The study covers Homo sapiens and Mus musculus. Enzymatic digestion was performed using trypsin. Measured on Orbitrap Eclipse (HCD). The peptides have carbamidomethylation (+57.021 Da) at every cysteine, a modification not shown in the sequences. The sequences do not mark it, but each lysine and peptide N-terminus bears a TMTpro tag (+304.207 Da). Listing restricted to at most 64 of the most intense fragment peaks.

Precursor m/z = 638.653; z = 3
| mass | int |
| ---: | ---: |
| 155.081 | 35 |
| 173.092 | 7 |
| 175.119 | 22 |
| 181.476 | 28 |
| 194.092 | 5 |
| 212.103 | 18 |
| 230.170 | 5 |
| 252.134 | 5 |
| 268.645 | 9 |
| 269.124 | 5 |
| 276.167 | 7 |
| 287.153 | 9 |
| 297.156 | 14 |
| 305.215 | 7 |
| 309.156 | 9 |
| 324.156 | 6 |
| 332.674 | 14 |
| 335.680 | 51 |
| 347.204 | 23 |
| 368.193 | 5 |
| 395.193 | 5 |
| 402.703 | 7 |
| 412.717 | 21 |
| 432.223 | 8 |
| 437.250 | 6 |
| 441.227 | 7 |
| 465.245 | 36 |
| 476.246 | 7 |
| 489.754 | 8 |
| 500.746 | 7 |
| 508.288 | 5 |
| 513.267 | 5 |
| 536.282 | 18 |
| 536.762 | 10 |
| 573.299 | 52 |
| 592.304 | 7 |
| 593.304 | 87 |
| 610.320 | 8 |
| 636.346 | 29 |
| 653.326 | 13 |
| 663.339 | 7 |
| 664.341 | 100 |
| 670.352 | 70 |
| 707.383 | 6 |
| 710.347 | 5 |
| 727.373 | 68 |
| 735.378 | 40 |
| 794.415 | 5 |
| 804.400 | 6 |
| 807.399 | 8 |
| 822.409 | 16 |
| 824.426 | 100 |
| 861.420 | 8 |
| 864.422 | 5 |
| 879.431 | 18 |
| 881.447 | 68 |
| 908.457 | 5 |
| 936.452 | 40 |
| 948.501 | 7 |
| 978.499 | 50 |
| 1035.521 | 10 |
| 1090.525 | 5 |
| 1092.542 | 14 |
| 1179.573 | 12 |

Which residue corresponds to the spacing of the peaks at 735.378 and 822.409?
Gap of 87.031 observed, consistent with residue mass 87.032 for serine (S).

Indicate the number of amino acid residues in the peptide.
Residue count: 18.

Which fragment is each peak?
y1 (175.12), y2 (276.17), y3 (347.20), y4 (476.25), y5 (573.30), y5 2+ (287.15), y6 (670.35), y6 2+ (335.68), y7 (727.37), y8 (824.43), y8 2+ (412.72), y9 (881.45), y9 2+ (441.23), y10 (978.50), y10 2+ (489.75), y11 (1035.52), y12 (1092.54), y13 (1179.57), b1 (465.25), b2 (536.28), b3 (593.30), b4 (664.34), b5 (735.38), b6 (822.41), b7 (879.43), b8 (936.45), b10 (1090.53), y6-NH3 (653.33), y7-NH3 (710.35), y8-NH3 (807.40), y9-NH3 (864.42), y9-H2O 2+ (432.22), b6-H2O (804.40), b7-H2O (861.42), a1 (437.25), a2 (508.29), a4 (636.35), a5 (707.38), a6 (794.42), a8 (908.46), int GP (155.08), int AT (173.09), int GGP (212.10), int PGP (252.13), int GGPG (269.12), int GPGP (309.16), int PPE (324.16), int PPEA (395.19), cleaved tag (305.22)

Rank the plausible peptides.
- CAGAASGGPGPGPPEATR: confident

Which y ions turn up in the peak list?
y1, y2, y3, y4, y5, y6, y7, y8, y9, y10, y11, y12 and y13.

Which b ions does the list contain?
b1, b2, b3, b4, b5, b6, b7, b8 and b10.

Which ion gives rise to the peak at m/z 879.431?
The peak at m/z 879.431 is b7: the first 7 residues (CAGAASG), charge 1+.

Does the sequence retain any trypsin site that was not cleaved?
Zero.